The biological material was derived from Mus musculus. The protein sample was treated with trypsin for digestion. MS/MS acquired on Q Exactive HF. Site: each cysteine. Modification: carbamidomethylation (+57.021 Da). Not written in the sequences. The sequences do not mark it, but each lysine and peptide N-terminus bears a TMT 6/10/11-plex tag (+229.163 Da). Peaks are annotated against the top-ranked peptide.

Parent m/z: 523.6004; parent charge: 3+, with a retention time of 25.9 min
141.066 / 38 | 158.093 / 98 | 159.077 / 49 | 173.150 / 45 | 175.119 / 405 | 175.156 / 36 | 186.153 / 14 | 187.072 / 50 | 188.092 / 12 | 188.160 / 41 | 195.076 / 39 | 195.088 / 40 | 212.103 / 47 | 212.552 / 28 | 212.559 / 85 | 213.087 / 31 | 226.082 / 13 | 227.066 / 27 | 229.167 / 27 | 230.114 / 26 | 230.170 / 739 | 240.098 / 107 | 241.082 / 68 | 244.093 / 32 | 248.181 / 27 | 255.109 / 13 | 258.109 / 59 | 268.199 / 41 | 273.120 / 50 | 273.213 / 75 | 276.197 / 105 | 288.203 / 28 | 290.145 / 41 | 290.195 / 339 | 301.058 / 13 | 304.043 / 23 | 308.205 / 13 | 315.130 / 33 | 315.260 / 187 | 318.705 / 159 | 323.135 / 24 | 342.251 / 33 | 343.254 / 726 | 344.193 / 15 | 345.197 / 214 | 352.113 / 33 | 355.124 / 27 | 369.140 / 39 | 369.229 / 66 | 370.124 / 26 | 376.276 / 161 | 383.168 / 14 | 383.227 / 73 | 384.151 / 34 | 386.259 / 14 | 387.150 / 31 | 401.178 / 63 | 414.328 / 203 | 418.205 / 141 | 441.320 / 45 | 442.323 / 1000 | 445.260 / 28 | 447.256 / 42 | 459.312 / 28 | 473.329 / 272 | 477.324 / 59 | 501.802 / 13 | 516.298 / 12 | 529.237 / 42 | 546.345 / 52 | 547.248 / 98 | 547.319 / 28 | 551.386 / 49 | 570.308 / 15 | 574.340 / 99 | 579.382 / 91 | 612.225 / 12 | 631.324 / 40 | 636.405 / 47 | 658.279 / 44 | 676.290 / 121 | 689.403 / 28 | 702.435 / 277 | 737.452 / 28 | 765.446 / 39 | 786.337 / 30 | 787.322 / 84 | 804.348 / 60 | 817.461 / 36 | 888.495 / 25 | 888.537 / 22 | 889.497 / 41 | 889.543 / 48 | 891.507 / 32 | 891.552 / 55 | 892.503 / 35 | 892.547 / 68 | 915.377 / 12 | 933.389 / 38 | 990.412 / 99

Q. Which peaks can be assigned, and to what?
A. {"175.119": "y_1", "290.145": "y_2", "418.205": "y_3", "547.248": "y_4", "676.290": "y_5", "804.348": "y_6", "933.389": "y_7", "990.412": "y_8", "343.254": "b_1", "442.323": "b_2", "579.382": "b_3", "290.195": "b_3^2", "636.405": "b_4", "318.705": "b_4^2", "765.446": "b_5", "383.227": "b_5^2", "447.256": "b_6^2", "158.093": "y_1-NH3", "273.120": "y_2-NH3", "401.178": "y_3-NH3", "529.237": "y_4-H2O", "658.279": "y_5-H2O", "786.337": "y_6-H2O", "787.322": "y_6-NH3", "915.377": "y_7-H2O", "631.324": "b_9-H2O^2", "315.260": "a_1", "414.328": "a_2", "551.386": "a_3", "737.452": "a_5", "159.077": "int. GE-CO", "187.072": "int. GE", "195.088": "int. HG", "230.114": "int. EQ-CO", "240.098": "int. EQ-H2O", "244.093": "int. QD", "258.109": "int. EQ", "315.130": "int. GEQ", "369.140": "int. EQE-H2O", "387.150": "int. EQE", "230.170": "tag ion"}

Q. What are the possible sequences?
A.
  LVHGEQEEQDR, probability 0.99

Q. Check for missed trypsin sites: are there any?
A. Missed sites: 0.

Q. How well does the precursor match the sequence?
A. The theoretical m/z is 523.6004, which gives an error of 0.0 ppm.